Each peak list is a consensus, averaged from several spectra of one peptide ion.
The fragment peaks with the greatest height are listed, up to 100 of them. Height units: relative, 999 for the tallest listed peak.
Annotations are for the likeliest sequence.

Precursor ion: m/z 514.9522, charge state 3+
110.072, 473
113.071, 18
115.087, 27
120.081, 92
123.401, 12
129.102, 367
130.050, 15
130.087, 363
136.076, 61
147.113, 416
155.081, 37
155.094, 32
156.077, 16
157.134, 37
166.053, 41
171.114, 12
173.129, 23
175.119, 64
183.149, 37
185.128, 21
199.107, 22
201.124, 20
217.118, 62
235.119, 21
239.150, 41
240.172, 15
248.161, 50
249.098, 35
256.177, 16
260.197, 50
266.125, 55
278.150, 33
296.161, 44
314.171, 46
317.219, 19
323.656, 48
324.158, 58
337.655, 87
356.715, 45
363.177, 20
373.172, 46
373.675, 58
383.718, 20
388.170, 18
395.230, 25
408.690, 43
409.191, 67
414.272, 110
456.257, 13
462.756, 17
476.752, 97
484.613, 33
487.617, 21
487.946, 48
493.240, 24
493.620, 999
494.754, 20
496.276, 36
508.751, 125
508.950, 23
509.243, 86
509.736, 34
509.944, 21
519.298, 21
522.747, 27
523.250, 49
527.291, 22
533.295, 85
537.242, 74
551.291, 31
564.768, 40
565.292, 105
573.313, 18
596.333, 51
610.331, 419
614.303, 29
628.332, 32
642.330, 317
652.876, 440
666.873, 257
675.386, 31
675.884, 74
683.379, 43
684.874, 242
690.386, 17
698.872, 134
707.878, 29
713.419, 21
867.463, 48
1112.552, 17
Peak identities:
120.081 b2-NH3++
129.102 y1-H2O
130.087 y1-NH3
147.113 y1
239.150 b2-NH3
256.177 b2
260.197 y2
317.219 y3
414.272 y4
456.257 b4
493.620 parent-CH4SO+++
508.751 b9++
508.950 parent-H2O+++
527.291 b5
565.292 b10++
610.331 b6-CH4SO
642.330 b12++
698.872 b13++
713.419 y7
1112.552 b10-NH3
Call: VREAAM(ox)RGEIPGLK - 0.99
PTMs: oxidation on M6; Chemical formula: C65H115N21O20S; Calculated monoisotopic mass: 1541.8348 Da

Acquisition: Sampled organism(s): Escherichia coli. Fragmentation was done with HCD.